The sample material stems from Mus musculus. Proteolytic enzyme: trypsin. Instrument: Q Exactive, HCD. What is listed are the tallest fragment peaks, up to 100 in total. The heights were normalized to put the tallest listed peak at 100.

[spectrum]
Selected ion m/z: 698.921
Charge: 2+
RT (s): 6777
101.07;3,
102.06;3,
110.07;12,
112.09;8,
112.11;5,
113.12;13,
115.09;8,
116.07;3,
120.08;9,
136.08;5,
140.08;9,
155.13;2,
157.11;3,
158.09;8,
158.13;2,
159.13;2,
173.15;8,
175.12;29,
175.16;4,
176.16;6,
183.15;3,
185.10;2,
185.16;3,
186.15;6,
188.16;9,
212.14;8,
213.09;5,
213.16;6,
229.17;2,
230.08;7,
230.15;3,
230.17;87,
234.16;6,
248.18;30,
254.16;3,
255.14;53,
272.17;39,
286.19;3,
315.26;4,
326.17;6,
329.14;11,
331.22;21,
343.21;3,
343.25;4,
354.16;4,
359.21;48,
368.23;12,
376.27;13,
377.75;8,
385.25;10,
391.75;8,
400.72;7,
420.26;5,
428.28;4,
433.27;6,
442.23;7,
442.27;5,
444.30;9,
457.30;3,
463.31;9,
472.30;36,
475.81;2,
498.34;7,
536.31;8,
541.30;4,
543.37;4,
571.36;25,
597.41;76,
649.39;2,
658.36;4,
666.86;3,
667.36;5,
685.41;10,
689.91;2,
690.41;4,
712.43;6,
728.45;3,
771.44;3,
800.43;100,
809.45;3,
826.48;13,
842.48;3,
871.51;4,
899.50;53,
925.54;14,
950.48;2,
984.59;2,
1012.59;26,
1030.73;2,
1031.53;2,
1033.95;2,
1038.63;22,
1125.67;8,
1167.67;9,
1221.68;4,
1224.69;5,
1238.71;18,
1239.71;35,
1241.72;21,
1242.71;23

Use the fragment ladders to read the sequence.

The 2+ precursor ion, m/z 698.921, has neutral mass 1395.827 Da.

y-ion ladder, read starting at the C-terminus, from H2O plus a proton (19.018):
y1 175.12: +156.10 = R
y2 272.17: +97.05 = P
y3 385.25: +113.08 = L/I
y4 498.34: +113.09 = L/I
y5 597.41: +99.07 = V
y6 712.43: +115.02 = D
y7 826.48: +114.05 = N
y8 925.54: +99.06 = V
y9 1038.63: +113.09 = L/I
Delta mass, final y ion to intact peptide (MH+): 358.20 = E with the terminal +229.16

Reading the b ions from the N-terminus, with a proton (1.007) as the start:
b1 359.21: +358.20 = E with the terminal +229.16
b2 472.30: +113.09 = L/I
b3 571.36: +99.06 = V
b4 685.41: +114.05 = N
b5 800.43: +115.02 = D
b6 899.50: +99.07 = V
b7 1012.59: +113.09 = L/I
b8 1125.67: +113.08 = L/I
Last b ion to whole peptide (MH+, less water): 253.15 = perhaps P + R (order unknown)

So the match is (+229.16)-ELVNDVILPR, and its mass works out to 1395.829 Da. Telling L from I takes more than these masses.

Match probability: 0.99
Labelled peaks: Imm-E = 102.06, Imm-R-NH3 = 112.09, y1-H2O = 157.11, y1-NH3 = 158.09, y1 = 175.12, LV-CO internal = 185.16, LV internal = 213.16, ND internal = 230.08, cleaved tag = 230.17, y2-H2O = 254.16, y2-NH3 = 255.14, y2 = 272.17, VND internal = 329.14, a1 = 331.22, b1 = 359.21, y3-NH3 = 368.23, y3 = 385.25, LVND internal = 442.23, a2 = 444.30, b2 = 472.30, y4 = 498.34, a3 = 543.37, b3 = 571.36, y5 = 597.41, b4 = 685.41, prec-H2O(2+) = 689.91, prec-NH3(2+) = 690.41, y6 = 712.43, b5 = 800.43, y7-NH3 = 809.45, y7 = 826.48, a6 = 871.51, b6 = 899.50, y8 = 925.54, a7 = 984.59, b7 = 1012.59, y9 = 1038.63, b8 = 1125.67